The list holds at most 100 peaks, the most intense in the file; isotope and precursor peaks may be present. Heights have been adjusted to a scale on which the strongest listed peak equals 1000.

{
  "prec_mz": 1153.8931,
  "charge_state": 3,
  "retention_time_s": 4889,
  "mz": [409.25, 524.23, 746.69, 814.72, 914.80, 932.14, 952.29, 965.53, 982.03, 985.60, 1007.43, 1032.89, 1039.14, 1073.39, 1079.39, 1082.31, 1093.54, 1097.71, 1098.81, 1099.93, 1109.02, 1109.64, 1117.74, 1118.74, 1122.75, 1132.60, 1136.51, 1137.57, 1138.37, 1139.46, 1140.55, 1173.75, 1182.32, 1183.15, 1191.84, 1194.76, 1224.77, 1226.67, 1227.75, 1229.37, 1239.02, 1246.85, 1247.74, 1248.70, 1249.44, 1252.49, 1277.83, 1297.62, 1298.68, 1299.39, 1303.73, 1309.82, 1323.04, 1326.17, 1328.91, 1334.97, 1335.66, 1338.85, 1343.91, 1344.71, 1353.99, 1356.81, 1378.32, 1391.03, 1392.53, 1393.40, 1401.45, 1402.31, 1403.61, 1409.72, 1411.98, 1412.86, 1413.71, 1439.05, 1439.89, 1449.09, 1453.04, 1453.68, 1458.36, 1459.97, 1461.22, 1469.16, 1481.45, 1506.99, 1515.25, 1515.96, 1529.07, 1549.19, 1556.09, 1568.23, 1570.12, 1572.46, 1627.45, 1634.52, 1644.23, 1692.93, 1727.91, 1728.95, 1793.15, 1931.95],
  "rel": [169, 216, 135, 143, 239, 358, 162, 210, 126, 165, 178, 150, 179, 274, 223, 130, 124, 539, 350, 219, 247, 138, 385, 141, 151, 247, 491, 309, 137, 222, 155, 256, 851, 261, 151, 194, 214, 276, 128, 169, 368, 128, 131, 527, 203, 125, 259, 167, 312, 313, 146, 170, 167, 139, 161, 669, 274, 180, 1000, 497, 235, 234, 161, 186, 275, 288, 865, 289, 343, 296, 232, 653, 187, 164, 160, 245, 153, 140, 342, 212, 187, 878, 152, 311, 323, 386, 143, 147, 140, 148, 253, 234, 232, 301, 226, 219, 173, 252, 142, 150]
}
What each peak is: 409.25: y3, 524.23: y4, 965.53: y8, 1356.81: y11, 1082.31: y18²⁺, 1117.74: y19²⁺, 1182.32: y20²⁺, 1343.91: y23²⁺, 1401.45: y24²⁺, 1515.25: y26²⁺, 1097.71: b10, 1226.67: b11, 1297.62: b12, 1727.91: b16, 1191.84: b21²⁺, 1298.68: b23²⁺, 1469.16: b26²⁺, 1570.12: b28²⁺, 1453.68: y12-H2O, 1634.52: b29-H2O²⁺, 1239.02: y21²⁺ or b22-H2O²⁺, 1098.81: b10 13C, 1227.75: b11 13C
Peptide: GLFLDLDPLIEADSDINM[+15.9949]DDYLTNIIDSFR (fairly confident, 90%)
Molecular formula: C153H235N35O54S; Calculated monoisotopic mass: 3458.6439 Da; Matched intensity: 32%; Bonds covered: 14 of 29; Precursor neutral mass: 3458.657 Da

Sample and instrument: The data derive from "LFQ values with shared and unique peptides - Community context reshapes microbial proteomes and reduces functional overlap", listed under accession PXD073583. Sample details: medium: YCFA medium. Digestion of the proteins employed trypsin. Frag. method: CID. Expect fragment mass errors of up to 0.5 m/z.